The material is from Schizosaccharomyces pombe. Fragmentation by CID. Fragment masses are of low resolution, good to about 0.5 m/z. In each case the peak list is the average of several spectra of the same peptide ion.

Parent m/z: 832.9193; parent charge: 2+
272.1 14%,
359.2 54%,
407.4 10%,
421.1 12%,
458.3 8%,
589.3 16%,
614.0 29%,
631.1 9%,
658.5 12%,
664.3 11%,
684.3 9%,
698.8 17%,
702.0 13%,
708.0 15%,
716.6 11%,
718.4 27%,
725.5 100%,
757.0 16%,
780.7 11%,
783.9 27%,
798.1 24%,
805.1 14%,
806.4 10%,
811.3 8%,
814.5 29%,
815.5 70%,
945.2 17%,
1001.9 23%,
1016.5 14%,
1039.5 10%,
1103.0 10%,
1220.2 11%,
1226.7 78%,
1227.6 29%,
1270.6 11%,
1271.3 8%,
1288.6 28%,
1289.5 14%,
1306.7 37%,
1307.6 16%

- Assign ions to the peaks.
  - y_2+, 272.1
- y_3+, 359.2
- y_7-H2O++, 407.4
- b_4-H2O+, 421.1
- y_4+, 458.3
- y_5+, 589.3
- y_11++, 614.0
- y_12++, 664.3
- y_13++, 708.0
- y_6+, 718.4
- a_8+, 806.4
- y_7-NH3+, 814.5
- y_9+, 1016.5
- y_11+, 1226.7
- y_11+ isotope, 1227.6
- b_12-H2O+, 1288.6
- b_12-H2O+ isotope, 1289.5
- b_12+, 1306.7
- b_12+ isotope, 1307.6

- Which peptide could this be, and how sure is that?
  SYSTPIANIEMVSPR (prob. 0.99)

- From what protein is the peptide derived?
  Anthranilate phosphoribosyltransferase (trp4, O60122), residues 73 to 87.